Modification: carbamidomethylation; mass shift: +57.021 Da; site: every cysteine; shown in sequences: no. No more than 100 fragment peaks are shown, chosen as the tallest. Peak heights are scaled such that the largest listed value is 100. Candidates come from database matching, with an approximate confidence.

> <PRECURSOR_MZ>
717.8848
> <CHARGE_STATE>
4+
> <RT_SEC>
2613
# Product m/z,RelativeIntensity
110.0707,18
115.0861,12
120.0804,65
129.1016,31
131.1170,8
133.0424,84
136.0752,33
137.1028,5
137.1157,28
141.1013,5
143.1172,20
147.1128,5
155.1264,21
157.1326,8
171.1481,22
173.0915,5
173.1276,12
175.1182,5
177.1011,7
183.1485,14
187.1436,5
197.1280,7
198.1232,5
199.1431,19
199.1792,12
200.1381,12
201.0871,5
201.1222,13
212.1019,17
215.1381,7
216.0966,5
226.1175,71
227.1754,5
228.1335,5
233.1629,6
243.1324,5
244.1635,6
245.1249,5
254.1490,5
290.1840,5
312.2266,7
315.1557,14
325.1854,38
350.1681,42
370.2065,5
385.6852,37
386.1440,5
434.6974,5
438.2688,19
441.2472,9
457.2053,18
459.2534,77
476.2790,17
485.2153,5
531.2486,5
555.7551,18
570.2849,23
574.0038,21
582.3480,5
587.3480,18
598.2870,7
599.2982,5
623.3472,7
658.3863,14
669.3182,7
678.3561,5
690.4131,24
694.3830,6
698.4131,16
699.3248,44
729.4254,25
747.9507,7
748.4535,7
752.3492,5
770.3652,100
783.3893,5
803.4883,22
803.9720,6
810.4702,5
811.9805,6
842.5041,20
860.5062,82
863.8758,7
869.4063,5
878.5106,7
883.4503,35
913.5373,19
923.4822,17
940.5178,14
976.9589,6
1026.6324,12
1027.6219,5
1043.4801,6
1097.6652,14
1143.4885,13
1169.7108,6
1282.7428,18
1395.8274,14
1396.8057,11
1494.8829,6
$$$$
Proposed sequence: [Acetyl]-M[Oxidation]SASQLEALCPQVINAALALAAKPQSK
ID confidence: good
Mods: acetylation on the N-terminus and oxidation on M1
Elemental formula: C123H210N34O40S2
Error: +7.5 ppm
Backbone bonds with an ion: 15 of 26
Source protein: Catenin alpha-1 (CTNNA1, P35221)
Position in protein: 452-478
Measured neutral mass: 2867.510 Da
Order not shown by the fragments: M1-L9, N15-A16, P24-S26
Fragment assignments: [(129.1016, "y1-H2O"), (133.0424, "immonium C(cam)"), (147.1128, "y1"), (173.0915, "y3-NH3²⁺"), (325.1854, "internal PQV"), (370.2065, "internal INAA"), (438.2688, "internal PQVI"), (441.2472, "y4-H2O"), (459.2534, "y4"), (485.2153, "internal CPQV"), (574.0038, "y17³⁺"), (587.3480, "y5"), (623.3472, "internal PQVINA"), (658.3863, "y6"), (698.4131, "y14²⁺"), (729.4254, "y7"), (747.9507, "y15²⁺"), (748.4535, "y15²⁺ M+1"), (811.9805, "y16²⁺"), (842.5041, "y8"), (860.5062, "y17²⁺"), (913.5373, "y9"), (940.5178, "y18²⁺"), (1026.6324, "y10"), (1097.6652, "y11"), (1282.7428, "y13"), (1395.8274, "y14"), (1494.8829, "y15")]

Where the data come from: Species of origin: Homo sapiens. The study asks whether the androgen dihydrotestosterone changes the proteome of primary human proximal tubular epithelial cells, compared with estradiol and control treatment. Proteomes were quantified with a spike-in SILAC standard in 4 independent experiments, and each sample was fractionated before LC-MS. Peptide fragmentation: HCD.